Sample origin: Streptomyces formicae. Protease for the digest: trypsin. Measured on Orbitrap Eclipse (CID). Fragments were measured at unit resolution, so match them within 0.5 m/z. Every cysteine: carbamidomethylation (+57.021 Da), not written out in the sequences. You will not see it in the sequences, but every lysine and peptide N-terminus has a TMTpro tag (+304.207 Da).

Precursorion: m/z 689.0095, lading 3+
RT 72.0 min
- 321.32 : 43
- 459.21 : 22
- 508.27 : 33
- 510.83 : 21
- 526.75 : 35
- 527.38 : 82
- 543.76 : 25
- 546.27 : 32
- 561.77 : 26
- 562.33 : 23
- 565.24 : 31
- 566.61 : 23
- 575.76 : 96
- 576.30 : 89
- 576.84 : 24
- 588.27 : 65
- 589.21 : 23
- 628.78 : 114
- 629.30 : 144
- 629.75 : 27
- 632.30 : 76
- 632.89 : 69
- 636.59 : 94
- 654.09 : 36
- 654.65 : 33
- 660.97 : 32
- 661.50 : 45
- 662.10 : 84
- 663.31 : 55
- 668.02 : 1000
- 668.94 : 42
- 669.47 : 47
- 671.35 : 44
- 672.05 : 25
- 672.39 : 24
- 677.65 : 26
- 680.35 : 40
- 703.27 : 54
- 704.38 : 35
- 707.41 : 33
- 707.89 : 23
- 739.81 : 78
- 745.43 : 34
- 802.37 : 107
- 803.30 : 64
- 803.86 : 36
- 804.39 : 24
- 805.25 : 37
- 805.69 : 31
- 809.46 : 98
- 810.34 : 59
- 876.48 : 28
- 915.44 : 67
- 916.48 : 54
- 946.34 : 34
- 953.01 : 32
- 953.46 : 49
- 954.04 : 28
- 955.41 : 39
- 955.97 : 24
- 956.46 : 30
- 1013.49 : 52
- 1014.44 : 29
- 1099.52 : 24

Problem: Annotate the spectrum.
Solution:
459.21: y3
588.27: y4
703.27: y5
802.37: y6
915.44: y7
526.75: y8^2
629.30: y10^2
809.46: b4
1013.49: b6
575.76: b7^2
632.30: b8^2
803.86: b11^2
589.21: y4 M+1
803.30: y6 M+1
810.34: b4 M+1
1014.44: b6 M+1

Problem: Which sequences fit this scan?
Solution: EM[Oxidation]LDGFHLVDEHFR
Conf.: 99%

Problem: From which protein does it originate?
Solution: Glucose-6-phosphate isomerase (pgi, A0A291Q622), residues 296 to 309.

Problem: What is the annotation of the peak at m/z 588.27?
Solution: At m/z 588.27: y4, corresponding to the last 4 residues (EHFR), charge 1+.

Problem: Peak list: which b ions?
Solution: b4, b6, b7, b8 and b11.

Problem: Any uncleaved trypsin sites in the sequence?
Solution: It has none.